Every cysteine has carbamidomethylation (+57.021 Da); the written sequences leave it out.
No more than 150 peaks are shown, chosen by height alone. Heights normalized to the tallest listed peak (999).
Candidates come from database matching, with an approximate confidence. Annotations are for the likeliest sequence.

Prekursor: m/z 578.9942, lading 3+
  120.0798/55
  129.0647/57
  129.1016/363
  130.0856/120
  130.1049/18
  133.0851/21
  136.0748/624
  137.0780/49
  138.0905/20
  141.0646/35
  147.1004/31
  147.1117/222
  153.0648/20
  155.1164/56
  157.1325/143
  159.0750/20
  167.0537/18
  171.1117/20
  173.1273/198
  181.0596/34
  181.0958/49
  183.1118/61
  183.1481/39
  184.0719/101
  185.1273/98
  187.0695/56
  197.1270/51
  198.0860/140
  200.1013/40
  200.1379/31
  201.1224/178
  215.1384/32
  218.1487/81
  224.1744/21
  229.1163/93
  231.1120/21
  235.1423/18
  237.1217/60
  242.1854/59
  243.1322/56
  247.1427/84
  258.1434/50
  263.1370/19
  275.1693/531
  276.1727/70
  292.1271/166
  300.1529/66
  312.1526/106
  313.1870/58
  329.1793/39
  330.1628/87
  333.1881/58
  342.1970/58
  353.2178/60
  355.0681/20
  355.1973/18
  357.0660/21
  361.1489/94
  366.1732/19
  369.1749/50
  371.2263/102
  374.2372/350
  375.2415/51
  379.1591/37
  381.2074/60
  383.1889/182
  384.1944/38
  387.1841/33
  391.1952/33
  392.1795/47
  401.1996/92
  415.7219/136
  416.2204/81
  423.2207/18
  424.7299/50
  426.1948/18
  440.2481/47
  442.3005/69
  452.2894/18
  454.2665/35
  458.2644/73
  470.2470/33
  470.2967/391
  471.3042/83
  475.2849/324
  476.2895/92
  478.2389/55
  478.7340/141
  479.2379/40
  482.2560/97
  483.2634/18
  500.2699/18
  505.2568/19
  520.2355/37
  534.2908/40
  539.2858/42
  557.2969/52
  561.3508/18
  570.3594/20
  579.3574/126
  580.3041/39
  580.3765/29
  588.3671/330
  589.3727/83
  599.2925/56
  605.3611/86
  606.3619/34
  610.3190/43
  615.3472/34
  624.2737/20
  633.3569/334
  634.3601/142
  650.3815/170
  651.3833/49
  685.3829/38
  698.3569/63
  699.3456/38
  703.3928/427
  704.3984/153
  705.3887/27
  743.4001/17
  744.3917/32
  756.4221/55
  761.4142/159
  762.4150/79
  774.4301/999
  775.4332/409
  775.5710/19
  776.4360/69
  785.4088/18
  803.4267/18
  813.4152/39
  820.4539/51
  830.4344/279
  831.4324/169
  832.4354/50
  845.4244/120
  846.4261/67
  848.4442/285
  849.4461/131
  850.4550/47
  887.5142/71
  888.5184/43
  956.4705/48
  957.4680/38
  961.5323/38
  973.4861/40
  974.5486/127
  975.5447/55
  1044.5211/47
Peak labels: y1 +K at 147.1117, y2 +A at 218.1487, y3 +G at 275.1693, y3++ at 138.0905, y4 +V at 374.2372, y5 +T at 475.2849, y6 +L at 588.3671, y7 +D at 703.3928, y8 +A at 774.4301, y9 +I at 887.5142, y10 +S at 974.5486, b2 +KL at 242.1854, b3 +E at 371.2263, b4 +V at 470.2967, b5 +Y at 633.3569, b6 +Q at 761.4142, b6++ at 381.2074, b7 +S at 848.4442, b7++ at 424.7299, b8 +I at 961.5323, y1-H2O at 129.1016, y1-NH3 at 130.0856, y2-H2O at 200.1379, y2-NH3 at 201.1224, y3-NH3 at 258.1434, y6-H2O at 570.3594, y7-H2O at 685.3829, y8-H2O at 756.4221, b2-H2O at 224.1744, b3-H2O at 353.2178, b5-H2O at 615.3472, b6-H2O at 743.4001, b6-NH3 at 744.3917, b7-H2O at 830.4344, b7-H2O++ at 415.7219, a4 at 442.3005, a5 at 605.3611, a7 at 820.4539, internal GA at 129.0647, internal IA-CO at 157.1325, internal AD-CO at 159.0750, internal IA at 185.1273, internal AD at 187.0695, internal LT-H2O at 197.1270, internal LT at 215.1384, internal EV at 229.1163, internal VY-CO at 235.1423, internal LE at 243.1322, internal VY at 263.1370, internal YQ at 292.1271, internal IAD at 300.1529, internal DLT-H2O at 312.1526, internal QSI at 329.1793, internal DLT at 330.1628, internal YQS-H2O at 361.1489, internal YQS at 379.1591, internal SIAD at 387.1841, internal VYQ at 391.1952, internal EVY at 392.1795, internal ADLT at 401.1996, internal EVYQ at 520.2355, imm. Y at 136.0748, y1-H2O 13C at 130.1049, imm. Y 13C at 137.0780, y3 13C at 276.1727, y4 13C at 375.2415, b7-H2O++ 13C at 416.2204, b4 13C at 471.3042, y5 13C at 476.2895, y6 13C at 589.3727, a5 13C at 606.3619, b5 13C at 634.3601, y7 13C at 704.3984, b6 13C at 762.4150, y8 13C at 775.4332, y8 13C2 at 776.4360, b7-H2O 13C at 831.4324, b7-H2O 13C2 at 832.4354, b7 13C at 849.4461, b7 13C2 at 850.4550, y9 13C at 888.5184, y10 13C at 975.5447
Best candidate: KLEVYQSIADLTVGAK 99%
Modifications: none
Elemental formula: C78H131N19O25
Theoretical neutral mass: 1733.9564 Da
Precursor error: +2.5 ppm
Matched intensity: 75%
Backbone bonds with an ion: 14 of 15
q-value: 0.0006
Measured neutral mass: 1733.961 Da
Stretches of unproven order: K1-L2

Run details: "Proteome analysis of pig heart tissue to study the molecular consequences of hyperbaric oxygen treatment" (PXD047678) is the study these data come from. The sample material stems from Sus scrofa domesticus. Proteins were digested with trypsin. Setup: Q Exactive, HCD.